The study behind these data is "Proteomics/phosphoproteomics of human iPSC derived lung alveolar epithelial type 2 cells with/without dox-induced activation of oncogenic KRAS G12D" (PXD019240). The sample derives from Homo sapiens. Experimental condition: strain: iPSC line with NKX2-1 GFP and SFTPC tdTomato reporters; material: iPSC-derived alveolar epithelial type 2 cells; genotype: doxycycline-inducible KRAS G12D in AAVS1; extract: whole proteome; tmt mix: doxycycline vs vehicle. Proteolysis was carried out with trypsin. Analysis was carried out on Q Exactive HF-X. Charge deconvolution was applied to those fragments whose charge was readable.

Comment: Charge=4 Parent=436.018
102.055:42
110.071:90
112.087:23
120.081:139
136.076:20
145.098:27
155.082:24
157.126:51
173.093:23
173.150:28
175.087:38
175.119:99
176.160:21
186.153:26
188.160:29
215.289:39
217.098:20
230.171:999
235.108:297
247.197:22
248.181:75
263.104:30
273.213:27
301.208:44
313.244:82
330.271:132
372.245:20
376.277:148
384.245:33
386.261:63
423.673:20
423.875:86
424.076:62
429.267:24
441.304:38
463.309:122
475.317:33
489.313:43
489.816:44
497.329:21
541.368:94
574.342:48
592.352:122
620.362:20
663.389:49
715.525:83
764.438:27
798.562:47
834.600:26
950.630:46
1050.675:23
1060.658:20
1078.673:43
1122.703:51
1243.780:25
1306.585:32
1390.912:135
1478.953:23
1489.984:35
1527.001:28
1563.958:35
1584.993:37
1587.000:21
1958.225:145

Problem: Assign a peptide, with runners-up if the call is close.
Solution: DFK[TMT6plex]K[TMT6plex]TAESK[TMT6plex] (99%)

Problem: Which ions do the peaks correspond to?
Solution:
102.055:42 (imm. E)
110.071:90 (unassigned)
112.087:23 (unassigned)
120.081:139 (imm. F)
136.076:20 (unassigned)
145.098:27 (unassigned)
155.082:24 (unassigned)
157.126:51 (unassigned)
173.093:23 (unassigned)
173.150:28 (unassigned)
175.087:38 (unassigned)
175.119:99 (unassigned)
176.160:21 (unassigned)
186.153:26 (unassigned)
188.160:29 (unassigned)
215.289:39 (unassigned)
217.098:20 (unassigned)
230.171:999 (cleaved tag)
235.108:297 (a2)
247.197:22 (unassigned)
248.181:75 (unassigned)
263.104:30 (b2)
273.213:27 (unassigned)
301.208:44 (unassigned)
313.244:82 (unassigned)
330.271:132 (unassigned)
372.245:20 (unassigned)
376.277:148 (y1)
384.245:33 (unassigned)
386.261:63 (unassigned)
423.673:20 (unassigned)
423.875:86 (unassigned)
424.076:62 (unassigned)
429.267:24 (unassigned)
441.304:38 (unassigned)
463.309:122 (y2)
475.317:33 (unassigned)
489.313:43 (b4++)
489.816:44 (b4++ isotope)
497.329:21 (unassigned)
541.368:94 (unassigned)
574.342:48 (y3-H2O)
592.352:122 (y3)
620.362:20 (b3)
663.389:49 (y4)
715.525:83 (unassigned)
764.438:27 (y5)
798.562:47 (unassigned)
834.600:26 (unassigned)
950.630:46 (unassigned)
1050.675:23 (a5)
1060.658:20 (b5-H2O)
1078.673:43 (b5)
1122.703:51 (unassigned)
1243.780:25 (unassigned)
1306.585:32 (unassigned)
1390.912:135 (unassigned)
1478.953:23 (y7)
1489.984:35 (unassigned)
1527.001:28 (unassigned)
1563.958:35 (unassigned)
1584.993:37 (unassigned)
1587.000:21 (unassigned)
1958.225:145 (unassigned)

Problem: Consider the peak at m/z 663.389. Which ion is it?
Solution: m/z 663.389 is assigned as y4, that is, the last 4 residues (AESK), charge 1+.

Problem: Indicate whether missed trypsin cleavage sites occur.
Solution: 2; cleavage was missed after K3 and K4.